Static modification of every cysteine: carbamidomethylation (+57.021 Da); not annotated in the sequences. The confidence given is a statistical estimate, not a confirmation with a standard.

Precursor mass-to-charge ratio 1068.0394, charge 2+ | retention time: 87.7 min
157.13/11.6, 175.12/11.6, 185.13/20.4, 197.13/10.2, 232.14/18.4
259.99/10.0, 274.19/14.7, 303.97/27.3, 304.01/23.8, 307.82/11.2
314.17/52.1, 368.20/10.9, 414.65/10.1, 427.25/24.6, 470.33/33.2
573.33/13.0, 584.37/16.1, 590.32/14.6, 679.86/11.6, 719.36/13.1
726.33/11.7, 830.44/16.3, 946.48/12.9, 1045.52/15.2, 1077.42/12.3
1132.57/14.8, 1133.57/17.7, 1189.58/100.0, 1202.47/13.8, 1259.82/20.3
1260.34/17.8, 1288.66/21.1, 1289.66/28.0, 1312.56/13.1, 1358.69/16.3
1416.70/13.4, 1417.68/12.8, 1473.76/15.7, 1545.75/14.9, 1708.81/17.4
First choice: AIEIYEQVGSNTMDNPLLK
Estimated confidence: near certain, 99%
Mods: none
Formula: C93H151N23O32S
Precursor mass error: +1.2 ppm
Explained intensity: 60%
Bonds covered: 12 of 18
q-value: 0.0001
Neutral mass: 2134.064 Da
Stretches of unproven order: A1-I2, N11-T12, M13-D14, P16-K19
Interpreted peaks:
m/z 1189.58: y11
m/z 314.17: b3
m/z 470.33: y4
m/z 1289.66: y12 isotope
m/z 427.25: b4
m/z 1288.66: y12
m/z 185.13: b2
m/z 1133.57: y10 isotope
m/z 1708.81: y15
m/z 830.44: y7
m/z 584.37: y5
m/z 1045.52: y9
m/z 1545.75: y14
m/z 1132.57: y10
m/z 590.32: b5
m/z 1416.70: y13
m/z 719.36: b6
m/z 946.48: b8
m/z 157.13: a2

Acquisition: The sample derives from Danio rerio. The sample: material: photoreceptor outer segments (retina); genotype: bbs1 knockout; time: adult, 5 months; extract: sucrose gradient enriched outer segments. The protein sample was treated with trypsin for digestion. The instrument in this experiment was Q Exactive HF; ions were fragmented by HCD.